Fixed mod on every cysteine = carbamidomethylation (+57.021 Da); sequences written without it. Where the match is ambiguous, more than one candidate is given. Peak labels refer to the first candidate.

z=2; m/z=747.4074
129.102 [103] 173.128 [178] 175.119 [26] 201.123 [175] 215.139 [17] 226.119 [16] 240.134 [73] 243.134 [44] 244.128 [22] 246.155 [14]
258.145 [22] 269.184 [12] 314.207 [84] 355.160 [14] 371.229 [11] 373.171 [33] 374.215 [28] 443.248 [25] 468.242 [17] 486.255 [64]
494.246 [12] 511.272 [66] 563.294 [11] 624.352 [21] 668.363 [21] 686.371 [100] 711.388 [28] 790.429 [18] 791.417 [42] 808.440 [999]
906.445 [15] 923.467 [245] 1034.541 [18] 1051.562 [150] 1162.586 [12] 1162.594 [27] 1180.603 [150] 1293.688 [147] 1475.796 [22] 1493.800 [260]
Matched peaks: 175.119 y1 +R | 246.155 y2 +A | 374.215 y3 +Q | 511.272 y4 +H | 624.352 y5 +I | 711.388 y6 +S | 808.440 y7 +P | 923.467 y8 +D | 1051.562 y9 +K | 1180.603 y10 +E | 1293.688 y11 +L | 201.123 b2 +SI | 314.207 b3 +L | 443.248 b4 +E | 686.371 b6 +KD | 494.246 y4-NH3 | 790.429 y7-H2O | 791.417 y7-NH3 | 906.445 y8-NH3 | 1034.541 y9-NH3 | 1162.594 y10-H2O | 668.363 b6-H2O | 173.128 a2 | 1493.800 precursor | 215.139 int LE-CO | 240.134 int EK-H2O | 243.134 int LE | 244.128 int KD | 258.145 int EK | 355.160 int EKD-H2O | 371.229 int LEK | 373.171 int EKD | 486.255 int LEKD | 563.294 int PSIHQ
Sequences that fit:
  SILEKDPSIHQAR (confident, 99%)
PTMs: none
Stretches of unproven order: S1-I2

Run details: Enzymatic digestion was performed using trypsin. For these measurements the instrument was Orbitrap Fusion Lumos.